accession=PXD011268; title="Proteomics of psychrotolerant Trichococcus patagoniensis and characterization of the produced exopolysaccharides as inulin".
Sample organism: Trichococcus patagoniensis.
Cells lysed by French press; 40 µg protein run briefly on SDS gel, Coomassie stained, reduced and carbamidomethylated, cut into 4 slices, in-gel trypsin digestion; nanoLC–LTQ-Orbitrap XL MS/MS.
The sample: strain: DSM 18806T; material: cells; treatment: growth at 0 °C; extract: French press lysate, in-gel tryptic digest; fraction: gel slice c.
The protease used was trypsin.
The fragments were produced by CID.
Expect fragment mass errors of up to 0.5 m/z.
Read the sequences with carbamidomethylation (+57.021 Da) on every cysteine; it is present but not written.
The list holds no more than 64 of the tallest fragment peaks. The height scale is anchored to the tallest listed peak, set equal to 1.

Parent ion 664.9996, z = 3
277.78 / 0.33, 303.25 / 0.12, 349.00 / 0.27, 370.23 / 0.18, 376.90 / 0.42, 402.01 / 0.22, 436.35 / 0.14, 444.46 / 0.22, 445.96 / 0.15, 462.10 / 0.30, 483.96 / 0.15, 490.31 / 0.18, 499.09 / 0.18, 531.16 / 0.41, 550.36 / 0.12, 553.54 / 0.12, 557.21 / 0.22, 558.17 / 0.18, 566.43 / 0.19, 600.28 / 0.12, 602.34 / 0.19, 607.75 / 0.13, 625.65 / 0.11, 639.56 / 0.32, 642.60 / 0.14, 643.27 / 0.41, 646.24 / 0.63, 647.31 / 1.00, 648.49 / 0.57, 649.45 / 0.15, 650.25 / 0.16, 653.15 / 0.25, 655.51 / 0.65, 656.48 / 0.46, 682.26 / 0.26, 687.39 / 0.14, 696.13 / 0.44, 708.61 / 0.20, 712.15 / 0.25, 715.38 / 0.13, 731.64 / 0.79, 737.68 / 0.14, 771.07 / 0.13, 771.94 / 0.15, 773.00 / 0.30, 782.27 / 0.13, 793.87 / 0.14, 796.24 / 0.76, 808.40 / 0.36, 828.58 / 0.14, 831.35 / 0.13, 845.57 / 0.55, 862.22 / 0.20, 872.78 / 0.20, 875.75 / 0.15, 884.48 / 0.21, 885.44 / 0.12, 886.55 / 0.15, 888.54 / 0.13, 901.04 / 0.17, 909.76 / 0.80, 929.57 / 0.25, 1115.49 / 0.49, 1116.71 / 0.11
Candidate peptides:
1. RAFAVAEEQEM[Oxidation]IAEVQR (almost certain, 99%)
PTMs: oxidation on M11 | Monoisotopic mass: 1991.9735 Da | Precursor mass error: +1.8 ppm | Bonds covered: 7 of 16 | Protein match: Flotillin-like protein FloA (floA, A0A2T5IAC3) | Neutral mass: 1991.977 Da | Residues the ladder does not order: R1-E10
Peaks accounted for:
303.25 → y(2)
531.16 → y(4)
602.34 → y(5)
715.38 → y(6)
566.43 → b(10)(2+)
639.56 → b(11)(2+)
696.13 → b(12)(2+)
731.64 → b(13)(2+)
796.24 → b(14)(2+)
909.76 → b(16)(2+)
901.04 → b(16)-H2O(2+)